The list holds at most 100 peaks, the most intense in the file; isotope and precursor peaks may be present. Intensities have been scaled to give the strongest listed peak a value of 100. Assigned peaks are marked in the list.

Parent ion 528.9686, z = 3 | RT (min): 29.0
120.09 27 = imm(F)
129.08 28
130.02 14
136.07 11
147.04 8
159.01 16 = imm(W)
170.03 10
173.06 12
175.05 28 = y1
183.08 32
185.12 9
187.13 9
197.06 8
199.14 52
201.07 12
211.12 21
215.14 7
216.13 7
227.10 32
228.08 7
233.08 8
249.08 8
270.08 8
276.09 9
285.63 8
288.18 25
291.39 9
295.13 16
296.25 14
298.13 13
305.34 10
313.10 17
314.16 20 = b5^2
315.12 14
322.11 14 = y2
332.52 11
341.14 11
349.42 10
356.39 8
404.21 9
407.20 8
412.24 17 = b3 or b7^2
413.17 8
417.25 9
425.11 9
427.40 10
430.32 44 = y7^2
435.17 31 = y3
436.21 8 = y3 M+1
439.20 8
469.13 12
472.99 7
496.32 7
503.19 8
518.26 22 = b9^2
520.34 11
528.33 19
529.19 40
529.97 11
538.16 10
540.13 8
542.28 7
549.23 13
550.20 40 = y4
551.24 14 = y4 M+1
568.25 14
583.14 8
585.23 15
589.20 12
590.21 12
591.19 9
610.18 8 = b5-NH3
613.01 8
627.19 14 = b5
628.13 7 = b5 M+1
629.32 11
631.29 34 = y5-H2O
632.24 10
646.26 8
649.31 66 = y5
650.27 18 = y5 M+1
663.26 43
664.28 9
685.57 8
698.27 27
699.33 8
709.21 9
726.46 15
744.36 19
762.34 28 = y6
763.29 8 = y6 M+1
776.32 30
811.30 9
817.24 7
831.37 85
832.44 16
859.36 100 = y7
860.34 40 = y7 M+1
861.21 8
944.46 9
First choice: WKPSQVPLVDLFR
ID confidence: 0.99
PTMs: none; Theoretical neutral mass: 1583.8824 Da; From protein: HL01515p (Dmel\CG5973, Q9VM11); Position in protein: 147-159; Measured neutral mass: 1583.884 Da; Order not fixed by the main ion series: W1-Q5

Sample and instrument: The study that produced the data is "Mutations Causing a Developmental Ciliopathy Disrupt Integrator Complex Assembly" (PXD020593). The study covers Drosophila melanogaster and Homo sapiens. Conditions of this sample: strain: S2. The sample was digested using trypsin. Analysis was carried out on Orbitrap Fusion. Fragments were measured at unit resolution, so match them within 0.5 m/z.